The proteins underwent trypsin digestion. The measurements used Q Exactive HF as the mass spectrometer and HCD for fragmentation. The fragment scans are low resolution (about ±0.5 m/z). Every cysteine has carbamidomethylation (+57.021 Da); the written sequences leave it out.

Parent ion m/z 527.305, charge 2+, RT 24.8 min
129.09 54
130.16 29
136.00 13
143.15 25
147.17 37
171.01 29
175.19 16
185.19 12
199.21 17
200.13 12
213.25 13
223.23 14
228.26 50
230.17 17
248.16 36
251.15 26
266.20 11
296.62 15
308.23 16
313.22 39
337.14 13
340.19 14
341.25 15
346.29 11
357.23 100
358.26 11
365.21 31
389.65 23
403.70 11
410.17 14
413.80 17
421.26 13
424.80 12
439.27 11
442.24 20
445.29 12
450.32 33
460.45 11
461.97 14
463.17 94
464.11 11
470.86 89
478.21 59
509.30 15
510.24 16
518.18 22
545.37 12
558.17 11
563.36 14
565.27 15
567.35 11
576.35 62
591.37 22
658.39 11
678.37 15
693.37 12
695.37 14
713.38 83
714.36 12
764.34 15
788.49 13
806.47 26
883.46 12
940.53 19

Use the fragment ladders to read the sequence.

The precursor ion (m/z 527.305, charge 2+) has a neutral mass of 1052.595 Da.

y-ion series, C-terminus onward, starting at 19.018 (water plus a proton):
y1 147.17: +128.15 = K/Q
y2 248.16: +100.99 = T
y4 463.17: +215.01 = maybe K/Q + S, or N + T; order not shown
y5 576.35: +113.18 = L/I
y6 713.38: +137.03 = H
y8 883.46: +170.08 = maybe A + V, or G + L/I; order not shown
y9 940.53: +57.07 = G
MH+ minus the last y ion: 113.07 = L/I

Stepping through the b ions from the N-terminus, beginning from a proton (1.007):
b2 171.01: +170.00 = maybe A + V, or G + L/I; order not shown
b3 228.26: +57.25 = G
b4 341.25: +112.99 = L/I
b5 478.21: +136.96 = H
b6 591.37: +113.16 = L/I
b7 678.37: +87.00 = S
b8 806.47: +128.10 = K/Q
Last b -> MH+ - H2O (whole peptide): 229.12 = maybe D + N, or K/Q + T; order not shown

With a calculated mass of 1052.598 Da, LGGIHISQTK is the matched peptide. These steps cannot tell L from I or K from Q.

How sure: high
Peak labels:
* 129.09 = y(1)-H2O
* 143.15 = a(2)
* 147.17 = y(1)
* 171.01 = b(2)
* 228.26 = b(3)
* 230.17 = y(2)-H2O
* 248.16 = y(2)
* 313.22 = a(4)
* 341.25 = b(4)
* 357.23 = y(6)^2
* 413.80 = y(7)^2
* 442.24 = y(8)^2
* 445.29 = y(4)-H2O
* 463.17 = y(4)
* 464.11 = y(4) isotope
* 470.86 = y(9)^2
* 478.21 = b(5)
* 518.18 = prec-H2O^2
* 576.35 = y(5)
* 591.37 = b(6)
* 678.37 = b(7)
* 695.37 = y(6)-H2O
* 713.38 = y(6)
* 714.36 = y(6) isotope
* 788.49 = b(8)-H2O
* 806.47 = b(8)
* 883.46 = y(8)
* 940.53 = y(9)